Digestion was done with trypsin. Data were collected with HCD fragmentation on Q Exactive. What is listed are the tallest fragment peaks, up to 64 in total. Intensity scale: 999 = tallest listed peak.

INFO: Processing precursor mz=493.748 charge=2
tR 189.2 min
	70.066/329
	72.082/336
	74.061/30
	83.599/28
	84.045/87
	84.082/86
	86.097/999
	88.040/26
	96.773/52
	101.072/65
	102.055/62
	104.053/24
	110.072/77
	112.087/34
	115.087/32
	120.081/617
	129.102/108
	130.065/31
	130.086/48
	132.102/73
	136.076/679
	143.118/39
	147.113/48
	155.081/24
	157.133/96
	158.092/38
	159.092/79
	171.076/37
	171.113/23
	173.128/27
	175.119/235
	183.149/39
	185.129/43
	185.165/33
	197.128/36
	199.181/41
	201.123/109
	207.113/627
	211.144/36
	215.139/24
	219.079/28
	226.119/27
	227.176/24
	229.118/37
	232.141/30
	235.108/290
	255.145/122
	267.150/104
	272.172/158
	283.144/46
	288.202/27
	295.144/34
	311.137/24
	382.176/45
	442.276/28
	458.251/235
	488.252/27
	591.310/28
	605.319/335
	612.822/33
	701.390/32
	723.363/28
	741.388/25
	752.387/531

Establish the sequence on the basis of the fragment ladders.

Neutral precursor mass: 985.481 Da, from m/z 493.748 at charge 2+.

y series, reading in from the C-terminus, initial value water plus a proton (19.018):
y1 175.119: +156.101 = R
y2 272.172: +97.053 = P
y3 458.251: +186.079 = W
y4 605.319: +147.068 = F
y5 752.387: +147.068 = F
End of the y ladder to MH+: 234.10 = tentatively A + Y, or F + S, or H + P, order unknown

Start at 1.007 (a proton) and follow the b series from the N-terminus:
b2 235.108: +234.101 = tentatively A + Y, or F + S, or H + P, order unknown
b3 382.176: +147.068 = F

Reading, N- to C-terminus: <234.101>FFWPR (unresolved stretches are given as masses).

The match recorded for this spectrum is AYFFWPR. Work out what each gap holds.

Gap 234.101 -> AY (234.100)
The peptide's calculated mass is 985.481 Da.

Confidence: confident, 98%
Assignments: [(136.08, "immonium Y"), (207.11, "a2"), (120.08, "immonium F"), (752.39, "y5"), (605.32, "y4"), (70.07, "immonium P"), (235.11, "b2"), (458.25, "y3"), (175.12, "y1"), (272.17, "y2"), (255.15, "y2-NH3"), (267.15, "int FF-CO"), (159.09, "immonium W"), (283.14, "int YF-CO"), (382.18, "b3"), (158.09, "y1-NH3"), (112.09, "immonium R-NH3"), (295.14, "int FF"), (311.14, "int YF")]